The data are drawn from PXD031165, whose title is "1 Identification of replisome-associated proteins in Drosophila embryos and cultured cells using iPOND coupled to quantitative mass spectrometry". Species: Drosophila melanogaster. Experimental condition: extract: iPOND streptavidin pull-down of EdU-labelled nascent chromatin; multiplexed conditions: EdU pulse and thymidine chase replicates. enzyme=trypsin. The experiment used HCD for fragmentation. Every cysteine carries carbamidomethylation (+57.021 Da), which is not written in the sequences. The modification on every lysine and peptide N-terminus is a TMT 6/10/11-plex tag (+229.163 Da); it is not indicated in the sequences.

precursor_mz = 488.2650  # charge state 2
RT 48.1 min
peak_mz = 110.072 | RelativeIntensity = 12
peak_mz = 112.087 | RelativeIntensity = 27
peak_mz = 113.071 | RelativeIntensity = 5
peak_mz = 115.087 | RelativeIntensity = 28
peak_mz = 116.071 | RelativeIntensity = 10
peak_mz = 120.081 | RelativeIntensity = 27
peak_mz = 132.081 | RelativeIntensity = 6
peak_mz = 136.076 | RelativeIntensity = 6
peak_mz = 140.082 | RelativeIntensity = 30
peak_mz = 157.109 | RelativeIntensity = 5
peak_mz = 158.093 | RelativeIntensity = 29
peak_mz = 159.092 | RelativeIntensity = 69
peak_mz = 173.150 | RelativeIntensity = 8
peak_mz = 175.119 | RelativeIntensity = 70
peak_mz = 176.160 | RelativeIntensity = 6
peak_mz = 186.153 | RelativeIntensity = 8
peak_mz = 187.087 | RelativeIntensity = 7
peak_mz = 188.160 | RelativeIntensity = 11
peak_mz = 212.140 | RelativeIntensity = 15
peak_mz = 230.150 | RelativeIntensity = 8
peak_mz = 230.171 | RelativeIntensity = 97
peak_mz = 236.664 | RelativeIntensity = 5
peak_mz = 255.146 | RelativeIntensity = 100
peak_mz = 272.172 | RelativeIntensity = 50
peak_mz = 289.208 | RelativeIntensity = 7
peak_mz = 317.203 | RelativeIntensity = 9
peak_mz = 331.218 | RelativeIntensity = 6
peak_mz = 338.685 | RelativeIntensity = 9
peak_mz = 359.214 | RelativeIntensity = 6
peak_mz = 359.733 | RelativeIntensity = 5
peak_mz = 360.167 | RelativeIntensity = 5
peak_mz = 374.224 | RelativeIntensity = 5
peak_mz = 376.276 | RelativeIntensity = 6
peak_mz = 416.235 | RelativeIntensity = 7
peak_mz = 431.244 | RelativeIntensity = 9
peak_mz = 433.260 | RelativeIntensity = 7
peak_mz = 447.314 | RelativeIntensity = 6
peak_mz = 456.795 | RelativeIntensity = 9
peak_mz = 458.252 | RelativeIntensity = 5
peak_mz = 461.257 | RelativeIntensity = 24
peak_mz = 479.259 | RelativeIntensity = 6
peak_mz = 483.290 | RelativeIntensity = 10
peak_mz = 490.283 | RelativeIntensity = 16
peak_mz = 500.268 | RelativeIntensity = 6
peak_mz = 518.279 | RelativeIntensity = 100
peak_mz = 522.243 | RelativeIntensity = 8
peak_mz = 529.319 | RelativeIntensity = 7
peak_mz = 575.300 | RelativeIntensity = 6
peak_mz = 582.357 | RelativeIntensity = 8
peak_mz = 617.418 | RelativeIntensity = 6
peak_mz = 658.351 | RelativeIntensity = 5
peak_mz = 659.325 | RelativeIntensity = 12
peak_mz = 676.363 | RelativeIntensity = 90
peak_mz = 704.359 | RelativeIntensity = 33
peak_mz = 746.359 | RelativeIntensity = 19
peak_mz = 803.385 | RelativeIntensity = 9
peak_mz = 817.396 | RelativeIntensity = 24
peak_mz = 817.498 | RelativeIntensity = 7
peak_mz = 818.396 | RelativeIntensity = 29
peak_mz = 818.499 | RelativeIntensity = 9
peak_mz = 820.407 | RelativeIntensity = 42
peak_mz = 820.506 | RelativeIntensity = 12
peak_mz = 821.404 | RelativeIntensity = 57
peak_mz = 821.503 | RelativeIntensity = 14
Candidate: SGSGWPR
Assignment confidence: 0.99
Mods: only the fixed ones | Elemental formula: C40[13C]4H67N12[15N]O12 | Calculated mass: 974.5137 Da | Matched intensity: 59% | Bond coverage: 6 of 6 | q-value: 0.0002 | Protein: Cleavage and polyadenylation specificity factor subunit 5 (Cpsf5, Q0E8G6) | Residues: 10-16 | Protein's organism: Drosophila melanogaster | Observed mass: 974.515 Da
Explained peaks:
peak_mz = 110.072 | RelativeIntensity = 12 | assignment = n/a
peak_mz = 112.087 | RelativeIntensity = 27 | assignment = R-NH3 immonium
peak_mz = 113.071 | RelativeIntensity = 5 | assignment = n/a
peak_mz = 115.087 | RelativeIntensity = 28 | assignment = n/a
peak_mz = 116.071 | RelativeIntensity = 10 | assignment = n/a
peak_mz = 120.081 | RelativeIntensity = 27 | assignment = n/a
peak_mz = 132.081 | RelativeIntensity = 6 | assignment = n/a
peak_mz = 136.076 | RelativeIntensity = 6 | assignment = n/a
peak_mz = 140.082 | RelativeIntensity = 30 | assignment = n/a
peak_mz = 157.109 | RelativeIntensity = 5 | assignment = y1-H2O
peak_mz = 158.093 | RelativeIntensity = 29 | assignment = y1-NH3
peak_mz = 159.092 | RelativeIntensity = 69 | assignment = W immonium
peak_mz = 173.150 | RelativeIntensity = 8 | assignment = n/a
peak_mz = 175.119 | RelativeIntensity = 70 | assignment = y1
peak_mz = 176.160 | RelativeIntensity = 6 | assignment = n/a
peak_mz = 186.153 | RelativeIntensity = 8 | assignment = n/a
peak_mz = 187.087 | RelativeIntensity = 7 | assignment = n/a
peak_mz = 188.160 | RelativeIntensity = 11 | assignment = n/a
peak_mz = 212.140 | RelativeIntensity = 15 | assignment = n/a
peak_mz = 230.150 | RelativeIntensity = 8 | assignment = n/a
peak_mz = 230.171 | RelativeIntensity = 97 | assignment = tag ion
peak_mz = 236.664 | RelativeIntensity = 5 | assignment = n/a
peak_mz = 255.146 | RelativeIntensity = 100 | assignment = y2-NH3
peak_mz = 272.172 | RelativeIntensity = 50 | assignment = y2
peak_mz = 289.208 | RelativeIntensity = 7 | assignment = a1
peak_mz = 317.203 | RelativeIntensity = 9 | assignment = b1
peak_mz = 331.218 | RelativeIntensity = 6 | assignment = n/a
peak_mz = 338.685 | RelativeIntensity = 9 | assignment = n/a
peak_mz = 359.214 | RelativeIntensity = 6 | assignment = n/a
peak_mz = 359.733 | RelativeIntensity = 5 | assignment = n/a
peak_mz = 360.167 | RelativeIntensity = 5 | assignment = n/a
peak_mz = 374.224 | RelativeIntensity = 5 | assignment = b2
peak_mz = 376.276 | RelativeIntensity = 6 | assignment = n/a
peak_mz = 416.235 | RelativeIntensity = 7 | assignment = n/a
peak_mz = 431.244 | RelativeIntensity = 9 | assignment = n/a
peak_mz = 433.260 | RelativeIntensity = 7 | assignment = a3
peak_mz = 447.314 | RelativeIntensity = 6 | assignment = n/a
peak_mz = 456.795 | RelativeIntensity = 9 | assignment = n/a
peak_mz = 458.252 | RelativeIntensity = 5 | assignment = y3
peak_mz = 461.257 | RelativeIntensity = 24 | assignment = b3
peak_mz = 479.259 | RelativeIntensity = 6 | assignment = parent-H2O²⁺
peak_mz = 483.290 | RelativeIntensity = 10 | assignment = n/a
peak_mz = 490.283 | RelativeIntensity = 16 | assignment = a4
peak_mz = 500.268 | RelativeIntensity = 6 | assignment = b4-H2O
peak_mz = 518.279 | RelativeIntensity = 100 | assignment = b4
peak_mz = 522.243 | RelativeIntensity = 8 | assignment = n/a
peak_mz = 529.319 | RelativeIntensity = 7 | assignment = n/a
peak_mz = 575.300 | RelativeIntensity = 6 | assignment = n/a
peak_mz = 582.357 | RelativeIntensity = 8 | assignment = n/a
peak_mz = 617.418 | RelativeIntensity = 6 | assignment = n/a
peak_mz = 658.351 | RelativeIntensity = 5 | assignment = n/a
peak_mz = 659.325 | RelativeIntensity = 12 | assignment = y6
peak_mz = 676.363 | RelativeIntensity = 90 | assignment = a5
peak_mz = 704.359 | RelativeIntensity = 33 | assignment = b5
peak_mz = 746.359 | RelativeIntensity = 19 | assignment = n/a
peak_mz = 803.385 | RelativeIntensity = 9 | assignment = n/a
peak_mz = 817.396 | RelativeIntensity = 24 | assignment = n/a
peak_mz = 817.498 | RelativeIntensity = 7 | assignment = n/a
peak_mz = 818.396 | RelativeIntensity = 29 | assignment = n/a
peak_mz = 818.499 | RelativeIntensity = 9 | assignment = n/a
peak_mz = 820.407 | RelativeIntensity = 42 | assignment = n/a
peak_mz = 820.506 | RelativeIntensity = 12 | assignment = n/a
peak_mz = 821.404 | RelativeIntensity = 57 | assignment = n/a
peak_mz = 821.503 | RelativeIntensity = 14 | assignment = n/a